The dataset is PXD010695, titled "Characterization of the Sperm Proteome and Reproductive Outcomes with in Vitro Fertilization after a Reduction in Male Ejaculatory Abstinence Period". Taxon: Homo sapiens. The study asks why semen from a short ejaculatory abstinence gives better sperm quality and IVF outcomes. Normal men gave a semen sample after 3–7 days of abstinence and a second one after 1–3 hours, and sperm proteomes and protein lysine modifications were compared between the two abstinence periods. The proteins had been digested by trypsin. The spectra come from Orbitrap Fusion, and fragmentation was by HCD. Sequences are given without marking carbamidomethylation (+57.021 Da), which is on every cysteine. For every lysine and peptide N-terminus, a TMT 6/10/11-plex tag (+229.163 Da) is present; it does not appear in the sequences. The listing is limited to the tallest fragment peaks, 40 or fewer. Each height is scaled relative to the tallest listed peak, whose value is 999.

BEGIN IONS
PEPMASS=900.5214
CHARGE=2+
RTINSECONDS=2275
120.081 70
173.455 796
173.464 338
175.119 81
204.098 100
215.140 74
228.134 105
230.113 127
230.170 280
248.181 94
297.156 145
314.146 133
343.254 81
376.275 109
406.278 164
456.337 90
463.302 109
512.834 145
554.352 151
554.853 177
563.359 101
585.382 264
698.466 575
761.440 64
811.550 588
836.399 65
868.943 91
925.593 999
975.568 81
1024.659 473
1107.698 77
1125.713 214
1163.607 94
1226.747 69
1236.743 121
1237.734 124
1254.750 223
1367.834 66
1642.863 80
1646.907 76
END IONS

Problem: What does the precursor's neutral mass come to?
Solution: Take the m/z, subtract 1.00728, multiply what remains by 2, and you get 1799.028 Da.

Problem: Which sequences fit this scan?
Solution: IIELLNVTELTQNA - 99%

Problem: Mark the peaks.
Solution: 204.098 is y(2), 343.254 is b(1), 456.337 is b(2), 585.382 is b(3), 698.466 is b(4), 811.550 is b(5), 925.593 is b(6), 1024.659 is b(7), 1125.713 is b(8), 1254.750 is b(9), 1367.834 is b(10), 314.146 is y(3)-H2O, 1107.698 is b(8)-H2O, 1236.743 is b(9)-H2O, 1237.734 is b(9)-NH3, 215.140 is int LT, 228.134 is int LN, 230.113 is int TQ, 230.170 is whole tag

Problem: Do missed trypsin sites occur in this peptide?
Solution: Zero missed sites.

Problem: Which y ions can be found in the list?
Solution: y2.

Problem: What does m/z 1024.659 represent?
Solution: Identity of m/z 1024.659: b(7) - the first 7 residues (IIELLNV), charge 1+.